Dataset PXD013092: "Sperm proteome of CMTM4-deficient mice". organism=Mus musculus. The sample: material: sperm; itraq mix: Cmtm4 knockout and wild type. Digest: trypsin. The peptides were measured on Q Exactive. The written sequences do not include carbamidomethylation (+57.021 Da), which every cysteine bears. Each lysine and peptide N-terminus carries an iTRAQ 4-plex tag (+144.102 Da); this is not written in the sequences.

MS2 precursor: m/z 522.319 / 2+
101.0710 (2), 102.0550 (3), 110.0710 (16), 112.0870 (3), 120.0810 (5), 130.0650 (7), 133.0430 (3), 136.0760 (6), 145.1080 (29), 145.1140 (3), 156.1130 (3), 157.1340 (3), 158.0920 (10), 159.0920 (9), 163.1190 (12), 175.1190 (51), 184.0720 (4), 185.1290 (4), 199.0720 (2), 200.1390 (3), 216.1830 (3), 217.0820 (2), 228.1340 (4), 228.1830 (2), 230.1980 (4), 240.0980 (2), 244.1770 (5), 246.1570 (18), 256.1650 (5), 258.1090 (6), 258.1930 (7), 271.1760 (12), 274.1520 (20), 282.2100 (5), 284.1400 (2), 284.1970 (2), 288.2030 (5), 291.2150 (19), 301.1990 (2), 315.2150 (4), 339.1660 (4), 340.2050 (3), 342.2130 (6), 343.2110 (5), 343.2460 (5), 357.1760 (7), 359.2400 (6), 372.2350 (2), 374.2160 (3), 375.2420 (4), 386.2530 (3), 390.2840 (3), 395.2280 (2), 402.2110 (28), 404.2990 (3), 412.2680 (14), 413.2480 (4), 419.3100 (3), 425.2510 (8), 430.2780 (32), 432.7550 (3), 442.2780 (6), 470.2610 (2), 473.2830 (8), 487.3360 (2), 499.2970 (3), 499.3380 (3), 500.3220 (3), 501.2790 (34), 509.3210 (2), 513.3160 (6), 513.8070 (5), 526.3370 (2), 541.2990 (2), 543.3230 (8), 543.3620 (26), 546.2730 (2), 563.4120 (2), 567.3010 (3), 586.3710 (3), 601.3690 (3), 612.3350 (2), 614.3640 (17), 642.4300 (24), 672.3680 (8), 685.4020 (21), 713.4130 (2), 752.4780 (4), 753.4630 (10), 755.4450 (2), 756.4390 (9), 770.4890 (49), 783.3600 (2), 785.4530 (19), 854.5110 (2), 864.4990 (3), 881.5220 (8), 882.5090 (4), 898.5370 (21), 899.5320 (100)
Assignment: EQVIAALR
Match confidence: very strong
PTMs: only the fixed ones | Calculated mass: 1042.6257 Da | Explained intensity: 54% | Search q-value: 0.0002 | Measured neutral mass: 1042.623 Da | Order not fixed by the main ion series: none
Matched peaks: y1 175.1190, y7 770.4890, b3 501.2790, y4 430.2780, tag ion 145.1080, b2 402.2110, y5 543.3620, y6 642.4300, b5 685.4020, b1 274.1520, a1 246.1570, b4 614.3640, y4-H2O 412.2680, y2-NH3 271.1760, y1-NH3 158.0920, y7-NH3 753.4630, b6 756.4390, a3 473.2830, y3-NH3 342.2130, parent-H2O 2+ 513.3160, y3 359.2400, parent-NH3 2+ 513.8070, IAA internal 256.1650, y2 288.2030, IA internal 185.1290, y4-NH3 413.2480, QV internal 228.1340, immonium E 102.0550, a2 374.2160, immonium R-NH3 112.0870, IA-CO internal 157.1340, QV-CO internal 200.1390, a4 586.3710, y5-NH3 526.3370, VIA internal 284.1970, immonium Q 101.0710